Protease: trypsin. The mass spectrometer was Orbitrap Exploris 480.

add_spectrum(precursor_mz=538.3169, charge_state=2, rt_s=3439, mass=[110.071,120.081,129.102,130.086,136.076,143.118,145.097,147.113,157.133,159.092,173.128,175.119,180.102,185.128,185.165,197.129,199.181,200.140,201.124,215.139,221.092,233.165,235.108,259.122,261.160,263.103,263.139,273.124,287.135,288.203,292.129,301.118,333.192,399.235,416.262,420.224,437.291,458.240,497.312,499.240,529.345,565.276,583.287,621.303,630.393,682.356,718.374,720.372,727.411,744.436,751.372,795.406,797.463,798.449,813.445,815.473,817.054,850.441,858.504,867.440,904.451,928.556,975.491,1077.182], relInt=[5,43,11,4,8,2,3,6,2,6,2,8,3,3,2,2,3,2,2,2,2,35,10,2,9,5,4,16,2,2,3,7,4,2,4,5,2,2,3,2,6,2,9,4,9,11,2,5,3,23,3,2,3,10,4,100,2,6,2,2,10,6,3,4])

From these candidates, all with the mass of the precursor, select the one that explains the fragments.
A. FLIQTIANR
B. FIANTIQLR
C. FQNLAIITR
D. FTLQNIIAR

(B)
Matched b and y ions by option: 4 for A, 9 for B, 2 for C and 2 for D.

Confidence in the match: 0.99
Assignments: [(120.081, "F immonium"), (157.133, "int(IA-CO)"), (175.119, "y1"), (185.128, "int(IA)"), (197.129, "int(TI-H2O)"), (215.139, "int(TI)"), (233.165, "a2"), (261.160, "b2"), (287.135, "int(ANT)"), (288.203, "y2"), (399.235, "y3-NH3"), (416.262, "y3"), (529.345, "y4"), (630.393, "y5"), (727.411, "y6-NH3"), (744.436, "y6"), (797.463, "y7-H2O"), (798.449, "y7-NH3"), (815.473, "y7"), (928.556, "y8")]